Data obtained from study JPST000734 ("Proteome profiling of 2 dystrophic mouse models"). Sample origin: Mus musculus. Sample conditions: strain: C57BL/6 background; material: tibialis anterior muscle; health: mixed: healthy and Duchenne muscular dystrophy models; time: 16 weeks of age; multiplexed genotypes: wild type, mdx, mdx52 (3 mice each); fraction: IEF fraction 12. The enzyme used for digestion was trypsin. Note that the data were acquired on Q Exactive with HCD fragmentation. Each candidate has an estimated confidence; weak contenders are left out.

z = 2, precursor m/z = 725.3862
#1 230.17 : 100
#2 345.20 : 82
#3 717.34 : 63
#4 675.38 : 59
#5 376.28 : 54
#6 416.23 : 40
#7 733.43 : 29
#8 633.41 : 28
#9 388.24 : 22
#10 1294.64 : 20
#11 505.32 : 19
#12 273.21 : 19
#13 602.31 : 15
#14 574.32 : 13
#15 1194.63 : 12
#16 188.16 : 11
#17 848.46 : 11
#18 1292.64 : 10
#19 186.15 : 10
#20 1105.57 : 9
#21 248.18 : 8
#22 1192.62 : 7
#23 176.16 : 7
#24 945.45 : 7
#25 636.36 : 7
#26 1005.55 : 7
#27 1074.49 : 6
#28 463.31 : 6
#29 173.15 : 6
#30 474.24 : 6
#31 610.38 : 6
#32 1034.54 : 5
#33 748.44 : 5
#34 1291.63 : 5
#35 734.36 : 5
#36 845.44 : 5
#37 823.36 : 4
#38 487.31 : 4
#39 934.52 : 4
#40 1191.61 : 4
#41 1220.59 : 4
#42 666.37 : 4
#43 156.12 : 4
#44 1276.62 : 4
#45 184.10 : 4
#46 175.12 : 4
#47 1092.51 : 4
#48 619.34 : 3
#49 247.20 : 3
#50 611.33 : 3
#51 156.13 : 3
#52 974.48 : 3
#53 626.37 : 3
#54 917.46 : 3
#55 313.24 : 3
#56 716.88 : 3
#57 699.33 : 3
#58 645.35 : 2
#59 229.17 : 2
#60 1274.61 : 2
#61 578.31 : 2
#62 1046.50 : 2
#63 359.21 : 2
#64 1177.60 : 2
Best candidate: [TMT6plex]-DAWDK[Succinyl]EK[TMT6plex] (prob. 90%)
Modified residues: a TMT 6/10/11-plex tag on the N-terminus, succinylation on K5 and a TMT 6/10/11-plex tag on K7; Monoisotopic mass: 1448.7553 Da; Error: +1.8 ppm; Share of listed intensity explained: 60%; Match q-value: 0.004; Taxon: Mus musculus; Order taken from the database: none
Ion assignments: tag ion = 230.17, b1 = 345.20, y1 = 376.28, a2 = 388.24, b2 = 416.23, y2-H2O = 487.31, y2 = 505.32, a3 = 574.32, b3 = 602.31, b4-H2O = 699.33, b4 = 717.34, y3 = 733.43, y4 = 848.46, a5 = 917.46, b5 = 945.45, y5 = 1034.54, a6 = 1046.50, b6 = 1074.49, y6 = 1105.57